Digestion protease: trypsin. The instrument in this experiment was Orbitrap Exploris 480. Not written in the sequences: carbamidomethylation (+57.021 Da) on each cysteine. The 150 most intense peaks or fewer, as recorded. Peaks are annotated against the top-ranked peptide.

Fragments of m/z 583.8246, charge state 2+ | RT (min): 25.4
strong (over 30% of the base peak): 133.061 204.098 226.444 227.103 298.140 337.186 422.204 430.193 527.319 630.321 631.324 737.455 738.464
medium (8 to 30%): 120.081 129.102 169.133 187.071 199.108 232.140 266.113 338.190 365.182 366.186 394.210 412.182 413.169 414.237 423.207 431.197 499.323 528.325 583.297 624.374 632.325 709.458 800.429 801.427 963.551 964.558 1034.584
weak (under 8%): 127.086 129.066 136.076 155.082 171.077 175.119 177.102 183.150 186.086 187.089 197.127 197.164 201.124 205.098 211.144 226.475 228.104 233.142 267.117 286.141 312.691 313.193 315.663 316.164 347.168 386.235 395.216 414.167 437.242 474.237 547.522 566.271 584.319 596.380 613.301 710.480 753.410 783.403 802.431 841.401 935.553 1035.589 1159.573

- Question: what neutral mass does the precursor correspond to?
  With 1.00728 as the proton mass, (m/z − 1.00728) × 2 = 1165.635 Da.

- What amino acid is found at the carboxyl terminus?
  Asparagine (N)

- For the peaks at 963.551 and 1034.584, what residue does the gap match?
  Gap 71.033: alanine (A), residue mass 71.037.

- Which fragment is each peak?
  y1 +N 133.061 | y2 +A 204.098 | y4 +PE 430.193 | y7 +LPL 753.410 | b4 414.237 | b5 +L 527.319 | b6 +P 624.374 | b6²⁺ 312.691 | b7 +L 737.455 | b9 +PE 963.551 | b10 +A 1034.584 | y2-H2O 186.086 | y2-NH3 187.071 | y4-H2O 412.182 | y4-NH3 413.169 | b3-NH3 298.140 | a5 499.323 | a6 596.380 | a7 709.458 | a9 935.553 | internal-LP-CO 183.150 | internal-PE-CO 199.108 | internal-LP 211.144 | internal-PE 227.103 | internal-GEV 286.141 | internal-PLPE 437.242 | internal-PE M+1 228.104 | y4 M+1 431.197 | b5 M+1 528.325 | b7 M+1 738.464 | b9 M+1 964.558 | b10 M+1 1035.589

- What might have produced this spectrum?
  KGEVLPLPEAN - very high

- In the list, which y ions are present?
  y1, y2, y4 and y7.

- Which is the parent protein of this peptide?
  Histidine-rich glycoprotein (HRG, P04196), residues 466 to 476.

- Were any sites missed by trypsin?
  Missed after K1; count 1.